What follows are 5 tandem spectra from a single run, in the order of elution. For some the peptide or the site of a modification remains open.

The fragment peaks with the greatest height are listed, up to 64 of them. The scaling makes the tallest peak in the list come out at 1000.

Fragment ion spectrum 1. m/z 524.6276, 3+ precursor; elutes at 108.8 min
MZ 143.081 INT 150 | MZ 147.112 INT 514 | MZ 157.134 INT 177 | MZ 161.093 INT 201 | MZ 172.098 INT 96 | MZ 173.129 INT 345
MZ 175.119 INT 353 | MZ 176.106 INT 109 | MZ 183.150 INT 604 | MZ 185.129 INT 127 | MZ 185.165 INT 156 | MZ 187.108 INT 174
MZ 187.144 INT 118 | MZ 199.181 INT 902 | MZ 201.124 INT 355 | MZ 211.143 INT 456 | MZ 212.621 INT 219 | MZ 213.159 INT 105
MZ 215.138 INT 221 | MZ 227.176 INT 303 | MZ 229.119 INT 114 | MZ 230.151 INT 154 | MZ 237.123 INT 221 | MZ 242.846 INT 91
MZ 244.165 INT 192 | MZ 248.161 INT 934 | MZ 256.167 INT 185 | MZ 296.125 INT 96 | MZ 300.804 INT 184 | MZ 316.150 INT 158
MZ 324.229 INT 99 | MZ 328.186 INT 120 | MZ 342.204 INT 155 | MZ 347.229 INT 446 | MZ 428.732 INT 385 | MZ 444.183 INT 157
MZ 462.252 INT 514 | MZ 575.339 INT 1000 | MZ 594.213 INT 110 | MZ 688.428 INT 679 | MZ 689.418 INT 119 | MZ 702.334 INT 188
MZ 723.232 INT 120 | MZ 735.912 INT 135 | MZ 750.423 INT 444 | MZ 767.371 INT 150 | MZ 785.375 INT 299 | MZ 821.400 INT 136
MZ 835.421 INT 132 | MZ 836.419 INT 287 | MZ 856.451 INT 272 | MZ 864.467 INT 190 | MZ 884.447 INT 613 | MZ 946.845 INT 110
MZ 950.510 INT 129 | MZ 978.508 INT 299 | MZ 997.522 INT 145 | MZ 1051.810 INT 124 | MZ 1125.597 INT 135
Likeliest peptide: TSDRLET[-18.0106]VILDVTK, 0.75; alternatively TSD[-18.0106]RLETVILDVTK, 0.10; alternatively something else, 0.15
Precursor neutral mass: 1570.861 Da
Fragment assignments, assuming the first:
MZ 143.081 INT 150 = ? | MZ 147.112 INT 514 = y1 | MZ 157.134 INT 177 = ? | MZ 161.093 INT 201 = a2 | MZ 172.098 INT 96 = ? | MZ 173.129 INT 345 = ?
MZ 175.119 INT 353 = ? | MZ 176.106 INT 109 = ? | MZ 183.150 INT 604 = ? | MZ 185.129 INT 127 = ? | MZ 185.165 INT 156 = ? | MZ 187.108 INT 174 = ?
MZ 187.144 INT 118 = ? | MZ 199.181 INT 902 = ? | MZ 201.124 INT 355 = ? | MZ 211.143 INT 456 = ? | MZ 212.621 INT 219 = ? | MZ 213.159 INT 105 = ?
MZ 215.138 INT 221 = ? | MZ 227.176 INT 303 = ? | MZ 229.119 INT 114 = ? | MZ 230.151 INT 154 = y2-H2O | MZ 237.123 INT 221 = ? | MZ 242.846 INT 91 = ?
MZ 244.165 INT 192 = ? | MZ 248.161 INT 934 = y2 | MZ 256.167 INT 185 = ? | MZ 296.125 INT 96 = ? | MZ 300.804 INT 184 = ? | MZ 316.150 INT 158 = int(DVT)
MZ 324.229 INT 99 = ? | MZ 328.186 INT 120 = int(LDV) | MZ 342.204 INT 155 = int(ILD) | MZ 347.229 INT 446 = y3 | MZ 428.732 INT 385 = ? | MZ 444.183 INT 157 = ?
MZ 462.252 INT 514 = y4 | MZ 575.339 INT 1000 = y5 | MZ 594.213 INT 110 = ? | MZ 688.428 INT 679 = y6 | MZ 689.418 INT 119 = ? | MZ 702.334 INT 188 = b6
MZ 723.232 INT 120 = ? | MZ 735.912 INT 135 = y13(2+) | MZ 750.423 INT 444 = ? | MZ 767.371 INT 150 = b7-H2O | MZ 785.375 INT 299 = b7 | MZ 821.400 INT 136 = ?
MZ 835.421 INT 132 = ? | MZ 836.419 INT 287 = ? | MZ 856.451 INT 272 = a8 | MZ 864.467 INT 190 = ? | MZ 884.447 INT 613 = b8 | MZ 946.845 INT 110 = ?
MZ 950.510 INT 129 = ? | MZ 978.508 INT 299 = ? | MZ 997.522 INT 145 = b9 | MZ 1051.810 INT 124 = ? | MZ 1125.597 INT 135 = ?

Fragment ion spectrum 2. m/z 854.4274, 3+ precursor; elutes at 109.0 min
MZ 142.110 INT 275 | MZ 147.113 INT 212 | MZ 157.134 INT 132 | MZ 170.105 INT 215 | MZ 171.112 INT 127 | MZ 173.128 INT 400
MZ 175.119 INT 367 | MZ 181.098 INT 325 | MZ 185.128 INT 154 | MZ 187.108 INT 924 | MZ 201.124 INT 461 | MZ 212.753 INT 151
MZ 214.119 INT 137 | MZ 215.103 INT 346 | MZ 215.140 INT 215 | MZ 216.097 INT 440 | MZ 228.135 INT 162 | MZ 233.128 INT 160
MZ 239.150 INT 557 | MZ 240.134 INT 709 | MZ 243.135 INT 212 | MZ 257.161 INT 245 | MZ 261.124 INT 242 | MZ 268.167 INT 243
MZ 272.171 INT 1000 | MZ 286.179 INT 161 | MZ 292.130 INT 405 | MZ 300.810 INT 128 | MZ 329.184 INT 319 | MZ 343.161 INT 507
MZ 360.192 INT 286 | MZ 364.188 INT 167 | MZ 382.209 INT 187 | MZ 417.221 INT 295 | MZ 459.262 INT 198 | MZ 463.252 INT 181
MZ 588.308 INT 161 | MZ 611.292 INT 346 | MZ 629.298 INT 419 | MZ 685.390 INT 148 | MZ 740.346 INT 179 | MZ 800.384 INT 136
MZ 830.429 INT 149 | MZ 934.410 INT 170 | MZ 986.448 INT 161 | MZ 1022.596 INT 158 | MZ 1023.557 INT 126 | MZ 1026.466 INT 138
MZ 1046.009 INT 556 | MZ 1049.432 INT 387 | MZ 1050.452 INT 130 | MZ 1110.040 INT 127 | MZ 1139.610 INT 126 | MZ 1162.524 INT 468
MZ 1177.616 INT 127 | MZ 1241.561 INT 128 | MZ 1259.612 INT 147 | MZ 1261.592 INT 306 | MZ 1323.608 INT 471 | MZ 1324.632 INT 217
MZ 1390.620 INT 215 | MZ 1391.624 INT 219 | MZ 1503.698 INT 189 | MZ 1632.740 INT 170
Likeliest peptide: DVQKPYVVELEVLDGHE[-18.0106]PDGGQR, 0.55; alternatively DVQKPYVVELEVLDGHEPD[-18.0106]GGQR, 0.20; alternatively DVQKPYVVELEVLD[-18.0106]GHEPDGGQR, 0.10; alternatively something else, 0.15
From protein: Acyl-coenzyme A thioesterase 2, mitochondrial (Acot2, O55171); Position in protein: 138-160; Precursor neutral mass: 2560.260 Da
Fragment assignments, assuming the first:
MZ 142.110 INT 275 = ? | MZ 147.113 INT 212 = ? | MZ 157.134 INT 132 = ? | MZ 170.105 INT 215 = ? | MZ 171.112 INT 127 = ? | MZ 173.128 INT 400 = ?
MZ 175.119 INT 367 = y1 | MZ 181.098 INT 325 = ? | MZ 185.128 INT 154 = ? | MZ 187.108 INT 924 = a2 | MZ 201.124 INT 461 = ? | MZ 212.753 INT 151 = ?
MZ 214.119 INT 137 = ? | MZ 215.103 INT 346 = b2 | MZ 215.140 INT 215 = ? | MZ 216.097 INT 440 = ? | MZ 228.135 INT 162 = ? | MZ 233.128 INT 160 = ?
MZ 239.150 INT 557 = ? | MZ 240.134 INT 709 = ? | MZ 243.135 INT 212 = ? | MZ 257.161 INT 245 = ? | MZ 261.124 INT 242 = ? | MZ 268.167 INT 243 = ?
MZ 272.171 INT 1000 = ? | MZ 286.179 INT 161 = ? | MZ 292.130 INT 405 = ? | MZ 300.810 INT 128 = ? | MZ 329.184 INT 319 = ? | MZ 343.161 INT 507 = b3
MZ 360.192 INT 286 = y3 | MZ 364.188 INT 167 = ? | MZ 382.209 INT 187 = ? | MZ 417.221 INT 295 = y4 | MZ 459.262 INT 198 = int(PYVV) | MZ 463.252 INT 181 = ?
MZ 588.308 INT 161 = ? | MZ 611.292 INT 346 = y6-H2O | MZ 629.298 INT 419 = y6 | MZ 685.390 INT 148 = ? | MZ 740.346 INT 179 = y7 | MZ 800.384 INT 136 = ?
MZ 830.429 INT 149 = b7 | MZ 934.410 INT 170 = y9 | MZ 986.448 INT 161 = ? | MZ 1022.596 INT 158 = ? | MZ 1023.557 INT 126 = ? | MZ 1026.466 INT 138 = ?
MZ 1046.009 INT 556 = y19(2+) | MZ 1049.432 INT 387 = y10 | MZ 1050.452 INT 130 = ? | MZ 1110.040 INT 127 = y20(2+) | MZ 1139.610 INT 126 = ? | MZ 1162.524 INT 468 = y11
MZ 1177.616 INT 127 = ? | MZ 1241.561 INT 128 = ? | MZ 1259.612 INT 147 = ? | MZ 1261.592 INT 306 = y12 | MZ 1323.608 INT 471 = ? | MZ 1324.632 INT 217 = ?
MZ 1390.620 INT 215 = y13 | MZ 1391.624 INT 219 = y13+i | MZ 1503.698 INT 189 = y14 | MZ 1632.740 INT 170 = y15

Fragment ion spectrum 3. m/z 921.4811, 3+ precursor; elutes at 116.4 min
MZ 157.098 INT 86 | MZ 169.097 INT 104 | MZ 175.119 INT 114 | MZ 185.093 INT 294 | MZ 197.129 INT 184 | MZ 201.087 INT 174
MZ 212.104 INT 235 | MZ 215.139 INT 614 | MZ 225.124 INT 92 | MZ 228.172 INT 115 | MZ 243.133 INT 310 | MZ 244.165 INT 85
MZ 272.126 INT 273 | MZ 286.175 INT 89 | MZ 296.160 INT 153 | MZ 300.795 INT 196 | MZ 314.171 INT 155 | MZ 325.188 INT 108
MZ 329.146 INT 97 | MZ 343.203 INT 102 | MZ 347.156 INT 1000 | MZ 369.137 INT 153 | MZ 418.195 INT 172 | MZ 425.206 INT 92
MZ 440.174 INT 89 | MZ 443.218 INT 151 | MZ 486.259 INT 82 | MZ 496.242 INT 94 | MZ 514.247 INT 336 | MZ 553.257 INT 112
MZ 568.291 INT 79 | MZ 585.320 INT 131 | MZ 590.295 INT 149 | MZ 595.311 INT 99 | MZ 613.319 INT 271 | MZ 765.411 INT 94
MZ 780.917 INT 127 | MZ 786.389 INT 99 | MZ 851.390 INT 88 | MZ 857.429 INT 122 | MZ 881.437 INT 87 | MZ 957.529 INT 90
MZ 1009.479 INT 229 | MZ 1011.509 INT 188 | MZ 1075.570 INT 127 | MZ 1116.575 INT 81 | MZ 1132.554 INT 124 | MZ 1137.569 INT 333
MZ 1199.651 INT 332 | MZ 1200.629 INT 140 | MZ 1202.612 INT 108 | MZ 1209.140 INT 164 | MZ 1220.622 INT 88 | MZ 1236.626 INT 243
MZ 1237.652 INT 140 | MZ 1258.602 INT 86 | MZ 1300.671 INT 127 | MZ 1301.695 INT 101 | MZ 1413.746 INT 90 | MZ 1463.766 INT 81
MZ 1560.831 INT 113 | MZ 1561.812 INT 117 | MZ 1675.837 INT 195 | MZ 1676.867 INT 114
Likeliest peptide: no peptide assigned
Precursor neutral mass: 2761.421 Da

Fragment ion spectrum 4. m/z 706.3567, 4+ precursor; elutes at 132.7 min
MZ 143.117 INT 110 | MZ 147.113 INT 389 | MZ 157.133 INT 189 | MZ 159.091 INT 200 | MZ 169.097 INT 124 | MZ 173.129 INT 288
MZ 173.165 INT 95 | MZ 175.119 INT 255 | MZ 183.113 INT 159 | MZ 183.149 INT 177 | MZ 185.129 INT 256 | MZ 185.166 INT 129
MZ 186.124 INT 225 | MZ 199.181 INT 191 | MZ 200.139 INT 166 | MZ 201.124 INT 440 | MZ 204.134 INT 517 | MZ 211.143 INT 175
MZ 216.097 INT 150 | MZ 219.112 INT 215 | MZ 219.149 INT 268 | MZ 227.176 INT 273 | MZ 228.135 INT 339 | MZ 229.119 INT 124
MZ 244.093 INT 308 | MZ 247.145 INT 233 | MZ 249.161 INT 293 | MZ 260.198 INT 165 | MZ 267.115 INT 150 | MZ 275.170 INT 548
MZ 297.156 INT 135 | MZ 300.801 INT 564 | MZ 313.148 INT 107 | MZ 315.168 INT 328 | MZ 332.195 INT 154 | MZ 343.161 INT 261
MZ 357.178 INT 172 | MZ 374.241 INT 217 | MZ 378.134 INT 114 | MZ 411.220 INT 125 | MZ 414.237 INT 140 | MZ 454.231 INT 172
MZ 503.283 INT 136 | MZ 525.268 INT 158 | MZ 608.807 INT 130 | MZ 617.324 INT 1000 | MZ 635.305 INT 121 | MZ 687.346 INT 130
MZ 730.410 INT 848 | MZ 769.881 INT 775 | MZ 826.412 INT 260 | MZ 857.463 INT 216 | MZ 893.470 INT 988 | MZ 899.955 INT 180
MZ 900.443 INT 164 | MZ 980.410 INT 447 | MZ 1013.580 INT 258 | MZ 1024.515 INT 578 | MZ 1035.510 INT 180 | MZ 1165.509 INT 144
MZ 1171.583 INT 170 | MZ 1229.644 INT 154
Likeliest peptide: VTNVKD[-18.0106]GTTHSTSLDLFMYLNEVAGK, 0.20; alternatively VTNVKDGTTHSTSLD[-18.0106]LFMYLNEVAGK, 0.20; alternatively VTNVKDGT[-18.0106]THSTSLDLFMYLNEVAGK, 0.10; alternatively VTNVKDGTT[-18.0106]HSTSLDLFMYLNEVAGK, 0.10; alternatively something else, 0.40
Precursor neutral mass: 2821.398 Da
Fragment assignments, assuming the first:
MZ 143.117 INT 110 = ? | MZ 147.113 INT 389 = y1 | MZ 157.133 INT 189 = ? | MZ 159.091 INT 200 = ? | MZ 169.097 INT 124 = ? | MZ 173.129 INT 288 = a2
MZ 173.165 INT 95 = ? | MZ 175.119 INT 255 = ? | MZ 183.113 INT 159 = b2-H2O | MZ 183.149 INT 177 = ? | MZ 185.129 INT 256 = ? | MZ 185.166 INT 129 = ?
MZ 186.124 INT 225 = y2-H2O | MZ 199.181 INT 191 = ? | MZ 200.139 INT 166 = int(LN-CO) | MZ 201.124 INT 440 = b2 | MZ 204.134 INT 517 = y2 | MZ 211.143 INT 175 = ?
MZ 216.097 INT 150 = int(TN) | MZ 219.112 INT 215 = ? | MZ 219.149 INT 268 = ? | MZ 227.176 INT 273 = ? | MZ 228.135 INT 339 = int(LN) | MZ 229.119 INT 124 = int(LD)
MZ 244.093 INT 308 = int(NE) | MZ 247.145 INT 233 = ? | MZ 249.161 INT 293 = ? | MZ 260.198 INT 165 = ? | MZ 267.115 INT 150 = ? | MZ 275.170 INT 548 = y3
MZ 297.156 INT 135 = b3-H2O | MZ 300.801 INT 564 = ? | MZ 313.148 INT 107 = ? | MZ 315.168 INT 328 = b3 | MZ 332.195 INT 154 = ? | MZ 343.161 INT 261 = int(NEV)
MZ 357.178 INT 172 = int(LNE) | MZ 374.241 INT 217 = y4 | MZ 378.134 INT 114 = ? | MZ 411.220 INT 125 = ? | MZ 414.237 INT 140 = b4 | MZ 454.231 INT 172 = ?
MZ 503.283 INT 136 = y5 | MZ 525.268 INT 158 = ? | MZ 608.807 INT 130 = ? | MZ 617.324 INT 1000 = y6 | MZ 635.305 INT 121 = ? | MZ 687.346 INT 130 = ?
MZ 730.410 INT 848 = y7 | MZ 769.881 INT 775 = b15(2+) | MZ 826.412 INT 260 = b16(2+) | MZ 857.463 INT 216 = ? | MZ 893.470 INT 988 = y8 | MZ 899.955 INT 180 = b17(2+)
MZ 900.443 INT 164 = ? | MZ 980.410 INT 447 = ? | MZ 1013.580 INT 258 = ? | MZ 1024.515 INT 578 = y9 | MZ 1035.510 INT 180 = b10 | MZ 1165.509 INT 144 = ?
MZ 1171.583 INT 170 = y10 | MZ 1229.644 INT 154 = ?

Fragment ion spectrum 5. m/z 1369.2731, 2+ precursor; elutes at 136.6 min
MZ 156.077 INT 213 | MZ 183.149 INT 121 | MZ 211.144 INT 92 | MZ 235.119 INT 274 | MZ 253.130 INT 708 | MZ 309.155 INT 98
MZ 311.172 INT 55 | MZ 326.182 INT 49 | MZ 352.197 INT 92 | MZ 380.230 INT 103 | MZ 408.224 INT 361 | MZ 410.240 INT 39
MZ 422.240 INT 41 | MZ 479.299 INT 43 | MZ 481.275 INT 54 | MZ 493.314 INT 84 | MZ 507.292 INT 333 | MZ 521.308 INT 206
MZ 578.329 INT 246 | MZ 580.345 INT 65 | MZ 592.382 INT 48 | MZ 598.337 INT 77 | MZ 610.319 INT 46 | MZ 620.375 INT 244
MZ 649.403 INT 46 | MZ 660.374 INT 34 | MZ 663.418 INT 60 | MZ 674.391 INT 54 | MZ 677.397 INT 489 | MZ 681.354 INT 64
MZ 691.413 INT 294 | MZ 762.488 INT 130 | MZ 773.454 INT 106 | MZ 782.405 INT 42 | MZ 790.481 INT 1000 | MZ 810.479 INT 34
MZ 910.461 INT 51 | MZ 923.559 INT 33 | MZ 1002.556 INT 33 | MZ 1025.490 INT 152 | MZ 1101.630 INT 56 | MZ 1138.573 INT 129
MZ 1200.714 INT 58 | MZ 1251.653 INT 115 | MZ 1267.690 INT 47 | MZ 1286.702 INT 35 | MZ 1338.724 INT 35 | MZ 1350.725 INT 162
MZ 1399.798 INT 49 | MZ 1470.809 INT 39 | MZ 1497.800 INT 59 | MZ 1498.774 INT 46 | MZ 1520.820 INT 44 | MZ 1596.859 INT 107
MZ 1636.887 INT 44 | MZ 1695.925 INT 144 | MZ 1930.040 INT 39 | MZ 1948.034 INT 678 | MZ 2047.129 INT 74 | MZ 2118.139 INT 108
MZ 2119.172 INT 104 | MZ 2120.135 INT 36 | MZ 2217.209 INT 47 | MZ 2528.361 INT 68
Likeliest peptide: LPPNVVAVPDVVQAATGADILVFVVPH, 0.99
Matched intensity: 76%; From protein: Glycerol-3-phosphate dehydrogenase [NAD(+)], cytoplasmic (Gpd1, O35077); Position in protein: 69-95; Precursor neutral mass: 2736.532 Da
Fragment assignments:
MZ 156.077 INT 213 = y1 | MZ 183.149 INT 121 = a2 | MZ 211.144 INT 92 = b2 | MZ 235.119 INT 274 = y2-H2O | MZ 253.130 INT 708 = y2 | MZ 309.155 INT 98 = int(PPN)
MZ 311.172 INT 55 = int(PNV) | MZ 326.182 INT 49 = ? | MZ 352.197 INT 92 = y3 | MZ 380.230 INT 103 = ? | MZ 408.224 INT 361 = int(PPNV) | MZ 410.240 INT 39 = int(PNVV)
MZ 422.240 INT 41 = b4 | MZ 479.299 INT 43 = ? | MZ 481.275 INT 54 = int(PNVVA) | MZ 493.314 INT 84 = a5 | MZ 507.292 INT 333 = int(PPNVV) | MZ 521.308 INT 206 = b5
MZ 578.329 INT 246 = int(PPNVVA) | MZ 580.345 INT 65 = int(PNVVAV) | MZ 592.382 INT 48 = a6 | MZ 598.337 INT 77 = y5 | MZ 610.319 INT 46 = int(PDVVQA) | MZ 620.375 INT 244 = b6
MZ 649.403 INT 46 = ? | MZ 660.374 INT 34 = ? | MZ 663.418 INT 60 = a7 | MZ 674.391 INT 54 = b7-NH3 | MZ 677.397 INT 489 = ? | MZ 681.354 INT 64 = ?
MZ 691.413 INT 294 = b7 | MZ 762.488 INT 130 = a8 | MZ 773.454 INT 106 = b8-NH3 | MZ 782.405 INT 42 = ? | MZ 790.481 INT 1000 = b8 | MZ 810.479 INT 34 = y7
MZ 910.461 INT 51 = ? | MZ 923.559 INT 33 = y8 | MZ 1002.556 INT 33 = b10 | MZ 1025.490 INT 152 = ? | MZ 1101.630 INT 56 = b11 | MZ 1138.573 INT 129 = ?
MZ 1200.714 INT 58 = b12 | MZ 1251.653 INT 115 = ? | MZ 1267.690 INT 47 = y12 | MZ 1286.702 INT 35 = ? | MZ 1338.724 INT 35 = y13 | MZ 1350.725 INT 162 = ?
MZ 1399.798 INT 49 = b14 | MZ 1470.809 INT 39 = b15 | MZ 1497.800 INT 59 = ? | MZ 1498.774 INT 46 = ? | MZ 1520.820 INT 44 = y15-NH3 | MZ 1596.859 INT 107 = ?
MZ 1636.887 INT 44 = y16 | MZ 1695.925 INT 144 = ? | MZ 1930.040 INT 39 = y19-H2O | MZ 1948.034 INT 678 = y19 | MZ 2047.129 INT 74 = y20 | MZ 2118.139 INT 108 = y21
MZ 2119.172 INT 104 = ? | MZ 2120.135 INT 36 = ? | MZ 2217.209 INT 47 = y22 | MZ 2528.361 INT 68 = ?

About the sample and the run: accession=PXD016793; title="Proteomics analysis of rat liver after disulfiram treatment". The analysed material came from Rattus norvegicus. Conditions of this sample: strain: Sprague-Dawley; material: liver; treatment: none (standard diet alone); dose: 0 mg/kg body weight; medium: standard diet; time: 12 weeks. The protein sample was treated with trypsin for digestion. MS2 spectra: HCD, acquired on Q Exactive.